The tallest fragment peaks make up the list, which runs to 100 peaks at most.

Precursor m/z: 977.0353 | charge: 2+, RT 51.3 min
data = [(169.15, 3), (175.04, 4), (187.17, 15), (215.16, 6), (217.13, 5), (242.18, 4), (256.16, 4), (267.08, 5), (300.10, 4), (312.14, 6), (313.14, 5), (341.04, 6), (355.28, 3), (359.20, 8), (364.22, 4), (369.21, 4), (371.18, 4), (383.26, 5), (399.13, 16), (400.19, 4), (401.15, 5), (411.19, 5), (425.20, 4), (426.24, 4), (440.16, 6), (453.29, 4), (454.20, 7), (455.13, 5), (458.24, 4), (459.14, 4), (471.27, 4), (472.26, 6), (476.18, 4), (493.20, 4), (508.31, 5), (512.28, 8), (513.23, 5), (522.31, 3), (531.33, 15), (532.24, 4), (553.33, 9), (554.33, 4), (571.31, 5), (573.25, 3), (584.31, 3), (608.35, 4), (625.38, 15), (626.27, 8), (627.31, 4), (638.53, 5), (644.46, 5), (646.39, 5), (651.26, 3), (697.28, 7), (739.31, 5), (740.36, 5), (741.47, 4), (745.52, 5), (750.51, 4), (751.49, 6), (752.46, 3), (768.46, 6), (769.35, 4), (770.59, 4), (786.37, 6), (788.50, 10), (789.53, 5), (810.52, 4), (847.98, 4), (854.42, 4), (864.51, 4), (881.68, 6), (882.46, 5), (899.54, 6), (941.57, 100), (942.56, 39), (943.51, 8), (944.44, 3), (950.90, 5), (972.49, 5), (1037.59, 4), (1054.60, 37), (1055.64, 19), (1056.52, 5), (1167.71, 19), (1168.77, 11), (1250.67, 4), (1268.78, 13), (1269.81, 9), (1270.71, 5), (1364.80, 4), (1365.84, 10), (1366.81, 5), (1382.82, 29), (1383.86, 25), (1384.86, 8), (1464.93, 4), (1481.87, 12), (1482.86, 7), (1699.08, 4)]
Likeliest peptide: AAIDTVNTLLPVVDNLER, probability 0.99
PTMs: none
Calculated monoisotopic mass: 1952.0579 Da
Mass error: -0.9 ppm
Explained intensity: 55%
Bonds covered: 12 of 17
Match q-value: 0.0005
Protein match: Protein GrpE (grpE, B8I306)
Residues: 92-109
Neutral mass: 1952.056 Da
Annotated peaks:
- y_1, 175.04
- b_3, 256.16
- b_4, 371.18
- b_5-H2O, 454.20
- b_5, 472.26
- y_4, 531.33
- y_4+i, 532.24
- b_6-H2O, 553.33
- b_6, 571.31
- y_5, 646.39
- y_6, 745.52
- b_8-H2O, 768.46
- b_8, 786.37
- b_9, 899.54
- y_8, 941.57
- y_8+i, 942.56
- y_9-NH3, 1037.59
- y_9, 1054.60
- y_9+i, 1055.64
- y_10, 1167.71
- y_10+i, 1168.77
- y_11-H2O, 1250.67
- y_11, 1268.78
- y_11+i, 1269.81
- y_12-H2O, 1364.80
- y_12-NH3, 1365.84
- y_12-NH3+i, 1366.81
- y_12, 1382.82
- y_12+i, 1383.86
- y_13-NH3, 1464.93
- y_13, 1481.87
- y_13+i, 1482.86

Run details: Recorded for this sample: organism: Ruminiclostridium cellulolyticum + Desulfovibrio vulgaris + Methanospirillum hungatei + Methanosaeta concilii; strain: H10 + Hildenborough + JF-1 + GP6; material: cells (quad-culture cell pellet); medium: modified VM medium with 10 g/L cellulose. Proteolytic enzyme: trypsin. Measured on LTQ Orbitrap Elite (HCD). Fragments were measured at unit resolution, so match them within 0.5 m/z.